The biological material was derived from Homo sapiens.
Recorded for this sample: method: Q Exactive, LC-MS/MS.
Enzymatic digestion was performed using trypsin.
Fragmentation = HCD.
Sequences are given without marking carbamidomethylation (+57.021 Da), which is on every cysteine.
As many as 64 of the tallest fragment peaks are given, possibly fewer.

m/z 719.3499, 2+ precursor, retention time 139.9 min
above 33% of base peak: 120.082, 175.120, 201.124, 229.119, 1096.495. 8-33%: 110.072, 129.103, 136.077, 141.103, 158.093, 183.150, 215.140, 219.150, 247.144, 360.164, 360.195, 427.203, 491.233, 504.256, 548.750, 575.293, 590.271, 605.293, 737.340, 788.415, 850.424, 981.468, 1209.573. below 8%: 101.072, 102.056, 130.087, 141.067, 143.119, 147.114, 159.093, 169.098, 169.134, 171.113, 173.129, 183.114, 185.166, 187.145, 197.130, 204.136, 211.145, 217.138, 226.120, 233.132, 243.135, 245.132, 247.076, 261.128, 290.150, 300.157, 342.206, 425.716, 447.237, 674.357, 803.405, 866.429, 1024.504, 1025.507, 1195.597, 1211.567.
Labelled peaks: 175.120 = y1 +R, 290.150 = y2 +D, 427.203 = y3 +H, 590.271 = y4 +Y, 737.340 = y5 +F, 850.424 = y6 +L, 425.716 = y6^2, 981.468 = y7 +M, 491.233 = y7^2, 1096.495 = y8 +N[Deamidated], 548.750 = y8^2, 1209.573 = y9 +I, 605.293 = y9^2, 229.119 = b2 +DI, 342.206 = b3 +I, 158.093 = y1-NH3, 360.164 = y5-H2O^2, 201.124 = a2, 217.138 = internal-ML-CO, 245.132 = internal-ML, 247.076 = internal-N[Deamidated]M, 110.072 = imm(H), 120.082 = imm(F), 136.077 = imm(Y)
Peptide matches:
- DIIN[Deamidated]MLFYHDR: secure
PTMs: deamidation on N4; Theoretical neutral mass: 1436.6758 Da; Error: +6.5 ppm; Protein match: Glycogen phosphorylase, liver form (PYGL, P06737); Stretches of unproven order: D1-I2